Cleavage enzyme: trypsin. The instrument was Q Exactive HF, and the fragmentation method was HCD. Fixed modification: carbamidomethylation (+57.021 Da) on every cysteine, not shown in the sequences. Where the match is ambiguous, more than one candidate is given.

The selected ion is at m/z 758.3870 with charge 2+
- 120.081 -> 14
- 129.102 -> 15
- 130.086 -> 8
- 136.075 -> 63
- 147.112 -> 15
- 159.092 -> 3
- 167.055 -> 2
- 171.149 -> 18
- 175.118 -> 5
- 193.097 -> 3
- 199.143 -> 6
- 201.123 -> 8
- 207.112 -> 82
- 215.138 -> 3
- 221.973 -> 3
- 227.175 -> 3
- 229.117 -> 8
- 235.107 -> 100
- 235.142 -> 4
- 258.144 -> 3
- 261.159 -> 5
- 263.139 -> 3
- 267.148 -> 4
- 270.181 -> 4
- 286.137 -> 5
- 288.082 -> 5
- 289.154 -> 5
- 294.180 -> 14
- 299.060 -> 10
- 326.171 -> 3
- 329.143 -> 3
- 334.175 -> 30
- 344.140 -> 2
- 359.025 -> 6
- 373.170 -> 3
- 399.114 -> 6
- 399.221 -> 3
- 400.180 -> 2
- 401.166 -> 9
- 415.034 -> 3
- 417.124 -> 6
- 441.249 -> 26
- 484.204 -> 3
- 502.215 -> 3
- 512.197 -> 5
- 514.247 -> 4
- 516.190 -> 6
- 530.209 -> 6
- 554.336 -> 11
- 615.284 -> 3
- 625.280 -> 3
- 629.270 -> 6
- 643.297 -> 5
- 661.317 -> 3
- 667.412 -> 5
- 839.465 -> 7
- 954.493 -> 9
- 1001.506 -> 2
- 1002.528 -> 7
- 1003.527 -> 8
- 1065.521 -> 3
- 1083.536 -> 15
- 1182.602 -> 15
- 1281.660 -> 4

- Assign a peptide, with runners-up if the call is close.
  AYVVEDGDIIFFK
P(correct): 0.99

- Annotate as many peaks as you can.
  147.112 (y1 +K), 294.180 (y2 +F), 441.249 (y3 +F), 554.336 (y4 +I), 667.412 (y5 +I), 839.465 (y7 +GD), 954.493 (y8 +D), 1083.536 (y9 +E), 1182.602 (y10 +V), 1281.660 (y11 +V), 235.107 (b2 +AY), 334.175 (b3 +V), 129.102 (y1-H2O), 130.086 (y1-NH3), 1065.521 (y9-H2O), 207.112 (a2), 171.149 (int(VV-CO)), 199.143 (int(VV)), 201.123 (int(VE-CO)), 227.175 (int(II)), 229.117 (int(VE)), 235.142 (int(YV-CO)), 261.159 (int(IF)), 263.139 (int(YV)), 286.137 (int(GDI)), 288.082 (int(DGD)), 399.221 (int(GDII)), 401.166 (int(VEDG)), 417.124 (int(EDGD)), 120.081 (immonium F), 136.075 (immonium Y)

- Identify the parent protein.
  Nrf1 protein (Nrf1, Q99K73), residues 512 to 524.